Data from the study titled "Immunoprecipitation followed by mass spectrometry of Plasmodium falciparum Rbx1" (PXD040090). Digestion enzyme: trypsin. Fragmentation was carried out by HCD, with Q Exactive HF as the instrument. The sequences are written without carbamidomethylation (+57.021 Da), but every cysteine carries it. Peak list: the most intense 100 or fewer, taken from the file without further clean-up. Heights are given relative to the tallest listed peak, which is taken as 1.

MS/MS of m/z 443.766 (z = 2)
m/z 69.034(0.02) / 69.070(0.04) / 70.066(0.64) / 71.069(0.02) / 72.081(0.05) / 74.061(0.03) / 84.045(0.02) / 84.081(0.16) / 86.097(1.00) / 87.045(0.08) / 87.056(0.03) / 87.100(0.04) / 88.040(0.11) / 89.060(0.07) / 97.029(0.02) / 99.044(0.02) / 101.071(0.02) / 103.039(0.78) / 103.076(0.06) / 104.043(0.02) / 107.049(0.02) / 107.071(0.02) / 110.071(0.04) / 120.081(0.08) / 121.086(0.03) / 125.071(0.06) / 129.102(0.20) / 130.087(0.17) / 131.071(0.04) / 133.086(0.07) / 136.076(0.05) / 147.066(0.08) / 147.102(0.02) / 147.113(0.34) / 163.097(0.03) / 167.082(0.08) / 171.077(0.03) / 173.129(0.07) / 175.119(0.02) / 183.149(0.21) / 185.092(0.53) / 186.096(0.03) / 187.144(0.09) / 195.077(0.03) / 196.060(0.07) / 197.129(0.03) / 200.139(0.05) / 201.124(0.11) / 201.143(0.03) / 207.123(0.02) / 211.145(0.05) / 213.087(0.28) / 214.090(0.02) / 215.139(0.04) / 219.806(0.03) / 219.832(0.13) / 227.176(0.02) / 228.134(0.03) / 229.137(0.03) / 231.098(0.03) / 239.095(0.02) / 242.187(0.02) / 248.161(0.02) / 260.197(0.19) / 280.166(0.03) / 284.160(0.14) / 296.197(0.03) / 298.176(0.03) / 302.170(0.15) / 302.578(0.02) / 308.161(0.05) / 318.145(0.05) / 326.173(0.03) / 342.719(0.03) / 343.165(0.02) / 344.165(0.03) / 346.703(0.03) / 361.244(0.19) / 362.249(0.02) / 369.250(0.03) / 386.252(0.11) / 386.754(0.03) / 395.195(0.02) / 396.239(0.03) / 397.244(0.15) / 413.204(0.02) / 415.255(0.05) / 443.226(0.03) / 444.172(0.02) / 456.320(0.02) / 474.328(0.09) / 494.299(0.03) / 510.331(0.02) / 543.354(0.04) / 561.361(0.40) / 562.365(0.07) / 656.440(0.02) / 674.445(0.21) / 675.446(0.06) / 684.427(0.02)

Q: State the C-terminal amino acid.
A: K (lysine).

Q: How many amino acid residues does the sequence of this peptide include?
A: 8 residues.

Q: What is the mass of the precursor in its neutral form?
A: The calculation (m/z − 1.00728) × 2 returns 885.517 Da.

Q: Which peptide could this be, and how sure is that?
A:
1) DPISLTIK | 0.99

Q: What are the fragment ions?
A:
  70.066 immonium P
  71.069 immonium P 13C
  74.061 immonium T
  84.081 immonium K-NH3
  86.097 immonium L/I
  87.100 immonium L/I 13C
  88.040 a1
  129.102 y1-H2O
  130.087 y1-NH3
  147.113 y1
  173.129 IS-CO internal
  183.149 PI-CO internal
  185.092 a2
  186.096 a2 13C
  187.144 LT-CO internal
  195.077 b2-H2O
  197.129 LT-H2O internal
  201.124 IS internal
  211.145 PI internal
  213.087 b2
  214.090 b2 13C
  215.139 LT internal
  242.187 y2-H2O
  260.197 y2
  284.160 SLT-H2O internal
  298.176 a3
  302.170 SLT internal
  308.161 b3-H2O
  326.173 b3
  361.244 y3
  362.249 y3 13C
  386.252 y7(2+)
  386.754 y7(2+) 13C
  395.195 b4-H2O
  413.204 b4
  415.255 ISLT internal
  456.320 y4-H2O
  474.328 y4
  543.354 y5-H2O
  561.361 y5
  562.365 y5 13C
  656.440 y6-H2O
  674.445 y6
  675.446 y6 13C

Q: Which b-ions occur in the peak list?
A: b2, b3 and b4.

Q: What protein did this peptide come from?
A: Exported protein 2 (PF3D7_1471100, Q8IKC8), residues 43 to 50.